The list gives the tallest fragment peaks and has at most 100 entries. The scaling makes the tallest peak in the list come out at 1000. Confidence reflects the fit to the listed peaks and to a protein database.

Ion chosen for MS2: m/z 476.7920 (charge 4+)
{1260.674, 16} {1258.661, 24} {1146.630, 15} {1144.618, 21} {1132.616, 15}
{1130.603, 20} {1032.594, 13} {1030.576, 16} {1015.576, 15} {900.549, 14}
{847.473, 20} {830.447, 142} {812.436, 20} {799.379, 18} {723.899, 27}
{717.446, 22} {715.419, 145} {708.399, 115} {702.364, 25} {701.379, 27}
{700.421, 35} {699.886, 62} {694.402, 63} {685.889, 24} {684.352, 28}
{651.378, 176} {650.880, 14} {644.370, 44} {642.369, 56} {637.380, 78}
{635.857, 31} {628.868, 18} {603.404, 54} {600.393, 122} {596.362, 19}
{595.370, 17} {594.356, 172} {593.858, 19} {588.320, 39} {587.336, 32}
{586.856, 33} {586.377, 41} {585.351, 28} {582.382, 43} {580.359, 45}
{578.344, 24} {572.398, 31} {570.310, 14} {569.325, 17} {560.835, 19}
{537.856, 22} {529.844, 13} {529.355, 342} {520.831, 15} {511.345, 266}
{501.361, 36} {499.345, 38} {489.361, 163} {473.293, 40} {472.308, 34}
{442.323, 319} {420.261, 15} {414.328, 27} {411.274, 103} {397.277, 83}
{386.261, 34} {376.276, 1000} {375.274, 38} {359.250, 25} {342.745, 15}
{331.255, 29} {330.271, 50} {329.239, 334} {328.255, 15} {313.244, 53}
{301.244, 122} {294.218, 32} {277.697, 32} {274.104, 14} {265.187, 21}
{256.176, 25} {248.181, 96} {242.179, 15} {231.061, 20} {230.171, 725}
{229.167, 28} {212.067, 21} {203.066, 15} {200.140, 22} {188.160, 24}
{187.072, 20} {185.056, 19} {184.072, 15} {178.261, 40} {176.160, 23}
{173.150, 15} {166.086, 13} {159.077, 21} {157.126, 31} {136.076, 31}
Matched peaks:
ion	m/z
y1	376.276
y2	489.361
y3	603.404
y4	717.446
y5++	537.856
y6++	595.370
b1	329.239
b2	442.323
b3	529.355
b4	600.393
b5	715.419
b6	830.447
b7++	594.356
b8++	651.378
b9++	708.399
y1-NH3	359.250
y3-NH3	586.377
y4-NH3	700.421
y6-NH3++	586.856
y7-NH3++	644.370
b3-H2O	511.345
b4-H2O	582.382
b6-H2O	812.436
b7-H2O++	585.351
b8-H2O++	642.369
b9-NH3++	699.886
a1	301.244
a2	414.328
a3	501.361
a4	572.398
int(SA)	159.077
int(AD)	187.072
int(DD-CO)	203.066
int(DD)	231.061
int(SAD)	274.104
int(K[+229.1629]N)	472.308
int(DK[+229.1629])	473.293
int(DK[+229.1629]N)	587.336
int(DDK[+229.1629])	588.320
int(DK[+229.1629]NN)	701.379
int(DDK[+229.1629]N)	702.364
cleaved tag	230.171
Shortlist: {"[+229.1629]-VLSADDK[+229.1629]NNIK[+229.1629]": "99%"}
Mods: a TMT 6/10/11-plex tag on the N-terminus, a TMT 6/10/11-plex tag on K7 and a TMT 6/10/11-plex tag on K11
Elemental formula: C75[13C]12H149N18[15N]3O25
Calculated monoisotopic mass: 1903.1347 Da
Precursor error: +2.2 ppm
Bond coverage: 10 of 10
Measured neutral mass: 1903.139 Da
Order taken from the database: none

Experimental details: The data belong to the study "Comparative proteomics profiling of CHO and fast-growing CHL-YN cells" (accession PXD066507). This one is from Cricetulus griseus. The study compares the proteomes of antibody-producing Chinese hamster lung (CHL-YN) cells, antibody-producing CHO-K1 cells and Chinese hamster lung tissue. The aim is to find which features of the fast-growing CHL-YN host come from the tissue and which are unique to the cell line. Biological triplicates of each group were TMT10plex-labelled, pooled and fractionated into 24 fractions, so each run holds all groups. Proteins were proteolysed with trypsin. MS2 spectra: HCD, acquired on Orbitrap Fusion Lumos.